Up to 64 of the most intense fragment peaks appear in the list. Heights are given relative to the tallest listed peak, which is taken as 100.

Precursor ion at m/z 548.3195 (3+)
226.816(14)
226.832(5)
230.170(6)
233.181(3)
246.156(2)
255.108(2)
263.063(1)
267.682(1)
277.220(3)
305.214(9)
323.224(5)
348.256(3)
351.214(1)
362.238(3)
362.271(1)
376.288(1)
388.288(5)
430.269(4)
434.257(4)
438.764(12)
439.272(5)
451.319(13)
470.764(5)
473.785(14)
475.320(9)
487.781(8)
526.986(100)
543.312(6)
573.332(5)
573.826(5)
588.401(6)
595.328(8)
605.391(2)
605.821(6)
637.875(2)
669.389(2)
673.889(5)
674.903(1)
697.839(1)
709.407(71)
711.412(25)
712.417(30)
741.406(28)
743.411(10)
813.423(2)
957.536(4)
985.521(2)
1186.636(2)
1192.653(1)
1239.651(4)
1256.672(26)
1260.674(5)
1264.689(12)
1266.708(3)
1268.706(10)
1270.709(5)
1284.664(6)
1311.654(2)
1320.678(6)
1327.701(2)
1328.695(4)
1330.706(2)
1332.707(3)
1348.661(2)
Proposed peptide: (tmtpro)-GLLDRDAM(ox)K(tmtpro) (prob. 90%)
Modified residues: a TMTpro tag on the N-terminus, oxidation on M8 and a TMTpro tag on K9 | Monoisotopic mass: 1641.9369 Da | Precursor mass error: -0.2 ppm | Explained intensity: 34% | Bond coverage: 7 of 8 | Taxon: Bdellovibrio bacteriovorus | Precursor neutral mass: 1641.937 Da
Assignments:
226.816(14) (?)
226.832(5) (?)
230.170(6) (?)
233.181(3) (?)
246.156(2) (?)
255.108(2) (?)
263.063(1) (?)
267.682(1) (?)
277.220(3) (?)
305.214(9) (intact tag)
323.224(5) (?)
348.256(3) (?)
351.214(1) (?)
362.238(3) (b1)
362.271(1) (?)
376.288(1) (?)
388.288(5) (?)
430.269(4) (b5 2+)
434.257(4) (?)
438.764(12) (y5-CH4SO 2+)
439.272(5) (?)
451.319(13) (y1)
470.764(5) (y5 2+)
473.785(14) (?)
475.320(9) (b2)
487.781(8) (b6 2+)
526.986(100) (precursor-CH4SO 3+)
543.312(6) (?)
573.332(5) (?)
573.826(5) (?)
588.401(6) (b3)
595.328(8) (?)
605.391(2) (y3-CH4SO)
605.821(6) (?)
637.875(2) (?)
669.389(2) (y3)
673.889(5) (?)
674.903(1) (?)
697.839(1) (?)
709.407(71) (?)
711.412(25) (?)
712.417(30) (?)
741.406(28) (?)
743.411(10) (?)
813.423(2) (?)
957.536(4) (b6-NH3)
985.521(2) (?)
1186.636(2) (?)
1192.653(1) (?)
1239.651(4) (?)
1256.672(26) (?)
1260.674(5) (?)
1264.689(12) (y8-NH3)
1266.708(3) (?)
1268.706(10) (?)
1270.709(5) (?)
1284.664(6) (?)
1311.654(2) (?)
1320.678(6) (?)
1327.701(2) (?)
1328.695(4) (?)
1330.706(2) (?)
1332.707(3) (?)
1348.661(2) (?)

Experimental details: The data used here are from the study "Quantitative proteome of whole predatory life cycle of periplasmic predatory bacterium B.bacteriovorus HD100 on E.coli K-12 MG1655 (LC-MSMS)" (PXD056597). The specimen is from Bdellovibrio bacteriovorus HD100. Sample details: strain: HD100 and K-12 MG1655; material: cell pellet; genotype: wild type; medium: Ca/HEPES buffer. Digest: trypsin. MS instrument: Orbitrap Fusion Lumos.